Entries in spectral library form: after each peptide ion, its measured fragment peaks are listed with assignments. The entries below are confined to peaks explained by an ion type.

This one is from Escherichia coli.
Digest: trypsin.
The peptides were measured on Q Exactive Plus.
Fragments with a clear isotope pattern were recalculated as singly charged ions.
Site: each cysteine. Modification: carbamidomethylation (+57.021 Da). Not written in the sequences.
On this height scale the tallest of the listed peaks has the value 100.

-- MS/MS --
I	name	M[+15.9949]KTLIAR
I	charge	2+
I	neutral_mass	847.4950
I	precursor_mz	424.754
#mz	relative abundance	annotation
175.12	9	y1
212.14	18	b2-CH4SO
246.16	9	y2
276.14	17	b2
313.19	1	b3-CH4SO
351.24	1	y6++
359.24	7	y3
377.19	4	b3
472.32	25	y4
555.36	6	y5-H2O
573.37	78	y5
701.47	6	y6
848.50	100	precursor
ID confidence: very strong, 99%

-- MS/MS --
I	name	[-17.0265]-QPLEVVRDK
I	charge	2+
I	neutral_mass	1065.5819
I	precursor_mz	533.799
#mz	relative abundance	annotation
101.07	1	imm(Q)
102.06	3	imm(E)
129.10	11	y1-H2O
147.11	2	y1
181.10	1	a2
294.18	2	a3
418.24	5	y3
429.76	2	y7++
451.22	3	b4
517.31	10	y4
550.29	1	b5
616.37	12	y5
745.42	2	y6
858.51	2	y7
920.49	3	b8
1066.59	100	precursor
ID confidence: very strong, 99%

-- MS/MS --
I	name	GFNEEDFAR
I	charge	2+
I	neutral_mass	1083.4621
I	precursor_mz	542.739
#mz	relative abundance	annotation
102.06	6	imm(E)
112.09	5	imm(R-NH3)
120.08	78	imm(F)
157.11	5	y1-H2O
158.09	17	y1-NH3
175.12	67	y1
177.10	100	a2
205.10	24	b2
246.16	24	y2
291.14	4	a3
319.14	7	b3
393.22	13	y3
431.15	8	b4-NH3
508.25	27	y4
637.30	60	y5
766.34	26	y6
863.35	21	y7-NH3
880.38	78	y7
ID confidence: very strong, 99%